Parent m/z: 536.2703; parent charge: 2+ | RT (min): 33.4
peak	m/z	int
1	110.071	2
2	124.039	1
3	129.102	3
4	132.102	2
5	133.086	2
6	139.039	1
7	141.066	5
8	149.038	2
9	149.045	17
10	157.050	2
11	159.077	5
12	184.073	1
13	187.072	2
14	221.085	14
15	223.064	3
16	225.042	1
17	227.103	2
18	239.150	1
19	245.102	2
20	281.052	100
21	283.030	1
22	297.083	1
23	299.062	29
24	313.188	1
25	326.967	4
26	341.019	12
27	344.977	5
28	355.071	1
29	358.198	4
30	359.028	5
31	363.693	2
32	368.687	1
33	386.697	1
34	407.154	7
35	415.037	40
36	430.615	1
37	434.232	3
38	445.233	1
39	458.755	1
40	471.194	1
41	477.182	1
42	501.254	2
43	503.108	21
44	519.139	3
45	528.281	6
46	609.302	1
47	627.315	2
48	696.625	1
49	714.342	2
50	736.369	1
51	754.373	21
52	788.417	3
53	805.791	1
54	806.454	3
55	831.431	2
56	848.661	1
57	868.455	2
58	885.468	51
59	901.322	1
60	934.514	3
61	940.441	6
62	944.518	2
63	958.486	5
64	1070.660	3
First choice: GEPSKGASPEL (prob. 99%)
Calculated monoisotopic mass: 1070.5244 Da
Share of listed intensity explained: 19%
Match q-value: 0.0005
From protein: Actin filament-associated protein 1-like 1 (AFAP1L1, Q8TED9)
Location: 91-101
Order not shown by the fragments: G1-E2, S4-A7, P9-E10
Annotated peaks: 132.102 (y1), 159.077 (a2), 187.072 (b2), 358.198 (y3), 434.232 (y9-H2O++), 445.233 (y4), 609.302 (b7-H2O), 627.315 (b7), 714.342 (b8), 788.417 (y8), 885.468 (y9), 940.441 (b10)

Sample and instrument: organism=Homo sapiens. Prep note: protease digestion skipped. Data were collected on Orbitrap Ascend.